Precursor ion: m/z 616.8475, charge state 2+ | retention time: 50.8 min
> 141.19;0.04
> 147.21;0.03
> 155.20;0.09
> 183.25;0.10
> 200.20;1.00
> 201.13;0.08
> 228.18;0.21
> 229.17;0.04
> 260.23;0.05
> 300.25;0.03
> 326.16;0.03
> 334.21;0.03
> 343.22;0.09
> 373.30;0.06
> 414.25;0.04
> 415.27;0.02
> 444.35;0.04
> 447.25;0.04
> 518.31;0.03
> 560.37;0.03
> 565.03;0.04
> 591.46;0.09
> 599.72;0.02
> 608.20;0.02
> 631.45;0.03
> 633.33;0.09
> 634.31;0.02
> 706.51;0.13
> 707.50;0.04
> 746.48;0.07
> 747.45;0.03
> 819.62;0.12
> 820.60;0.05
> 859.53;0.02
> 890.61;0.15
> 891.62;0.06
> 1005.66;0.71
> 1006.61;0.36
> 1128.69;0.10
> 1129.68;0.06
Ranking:
1. NIDALDFALLK | low
2. NIDAIDFALLK | very low
Neutral mass: 1231.680 Da
Ion assignments, assuming the first:
y1: 147.21
y2: 260.23
y3: 373.30
y4: 444.35
y5: 591.46
y6: 706.51
y7: 819.62
y8: 890.61
y9: 1005.66
b2: 228.18
b3: 343.22
b4: 414.25
b3-17: 326.16
a2: 200.20
y6 iso1: 707.50
y7 iso1: 820.60
y8 iso1: 891.62
y9 iso1: 1006.61

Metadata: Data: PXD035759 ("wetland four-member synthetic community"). Sample details: organism: Ruminiclostridium cellulolyticum + Desulfovibrio vulgaris + Methanospirillum hungatei + Methanosaeta concilii; strain: H10 + Hildenborough + JF-1 + GP6; material: cells (quad-culture cell pellet); medium: modified VM medium with 10 g/L cellulose. Protease for the digest: trypsin. Which instrument and fragmentation? LTQ Orbitrap Elite and HCD. Expect fragment mass errors of up to 0.5 m/z.